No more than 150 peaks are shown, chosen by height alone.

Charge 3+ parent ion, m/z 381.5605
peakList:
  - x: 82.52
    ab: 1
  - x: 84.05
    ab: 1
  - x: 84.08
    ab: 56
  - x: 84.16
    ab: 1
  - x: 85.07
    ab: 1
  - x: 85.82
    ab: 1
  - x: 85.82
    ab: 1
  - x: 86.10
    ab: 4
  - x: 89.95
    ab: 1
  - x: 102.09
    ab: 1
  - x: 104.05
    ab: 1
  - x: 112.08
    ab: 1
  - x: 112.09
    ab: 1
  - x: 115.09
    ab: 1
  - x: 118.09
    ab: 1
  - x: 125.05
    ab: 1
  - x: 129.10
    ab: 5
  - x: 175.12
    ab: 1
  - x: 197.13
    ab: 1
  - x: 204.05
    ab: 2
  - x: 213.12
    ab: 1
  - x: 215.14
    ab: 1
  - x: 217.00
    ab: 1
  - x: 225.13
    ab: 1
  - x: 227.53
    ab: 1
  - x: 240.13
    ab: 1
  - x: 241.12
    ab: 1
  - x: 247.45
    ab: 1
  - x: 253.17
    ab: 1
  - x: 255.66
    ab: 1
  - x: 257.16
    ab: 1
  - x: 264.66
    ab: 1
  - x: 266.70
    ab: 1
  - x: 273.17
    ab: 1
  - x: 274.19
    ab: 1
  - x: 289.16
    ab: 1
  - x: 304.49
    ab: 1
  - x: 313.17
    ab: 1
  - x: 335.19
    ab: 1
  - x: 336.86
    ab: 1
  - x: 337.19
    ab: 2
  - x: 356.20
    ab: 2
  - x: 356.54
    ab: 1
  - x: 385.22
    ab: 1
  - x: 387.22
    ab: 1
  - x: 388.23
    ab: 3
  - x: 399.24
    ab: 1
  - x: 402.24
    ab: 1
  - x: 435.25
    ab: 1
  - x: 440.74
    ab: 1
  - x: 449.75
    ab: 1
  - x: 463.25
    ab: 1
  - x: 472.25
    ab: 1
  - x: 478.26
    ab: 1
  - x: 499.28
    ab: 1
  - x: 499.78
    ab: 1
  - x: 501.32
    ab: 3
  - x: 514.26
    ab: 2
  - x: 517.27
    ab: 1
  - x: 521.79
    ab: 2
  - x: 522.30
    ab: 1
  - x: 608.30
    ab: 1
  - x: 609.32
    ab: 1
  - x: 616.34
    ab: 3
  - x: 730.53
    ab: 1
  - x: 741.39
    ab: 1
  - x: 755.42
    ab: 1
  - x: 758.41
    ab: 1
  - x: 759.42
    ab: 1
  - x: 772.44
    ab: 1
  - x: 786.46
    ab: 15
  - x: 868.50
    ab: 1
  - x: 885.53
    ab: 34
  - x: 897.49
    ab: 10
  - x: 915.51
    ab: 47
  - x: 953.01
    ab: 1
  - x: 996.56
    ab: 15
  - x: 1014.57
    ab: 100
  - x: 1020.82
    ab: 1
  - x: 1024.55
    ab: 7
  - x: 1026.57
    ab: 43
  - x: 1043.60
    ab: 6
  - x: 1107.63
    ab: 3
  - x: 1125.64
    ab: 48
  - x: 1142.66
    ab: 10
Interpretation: KEIRDINRV
Reliability: 99%
Also possible: -
Molecular formula: C48H87N17O15
Precursor mass error: +2.5 ppm
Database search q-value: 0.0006
From protein: Annexin A1 (ANXA1, P04083)
Protein positions: 147-155
Precursor neutral mass: 1141.660 Da
Residues the ladder does not order: none
Peaks accounted for:
84.05 → immonium E-18
84.08 → immonium K-17
86.10 → immonium L/I
112.09 → immonium R-17
118.09 → y1
240.13 → b2-18
241.12 → b2-17
255.66 → b4-17(2+)
257.16 → y2-17
274.19 → y2
313.17 → b5-17(2+)
385.22 → internal IRD
388.23 → y3
435.25 → b7(2+)
499.28 → y8-17(2+)
501.32 → y4
514.26 → internal EIRD
616.34 → y5
755.42 → y6-17
772.44 → y6
868.50 → y7-17
885.53 → y7
996.56 → y8-18
1014.57 → y8
1142.66 → parent

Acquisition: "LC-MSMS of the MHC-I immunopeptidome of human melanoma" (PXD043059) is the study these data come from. The sample under study is from Homo sapiens. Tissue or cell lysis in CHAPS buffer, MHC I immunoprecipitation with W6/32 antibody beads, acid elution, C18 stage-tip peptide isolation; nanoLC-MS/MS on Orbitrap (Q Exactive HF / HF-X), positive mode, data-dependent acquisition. The peptides were not produced by a protease digestion step.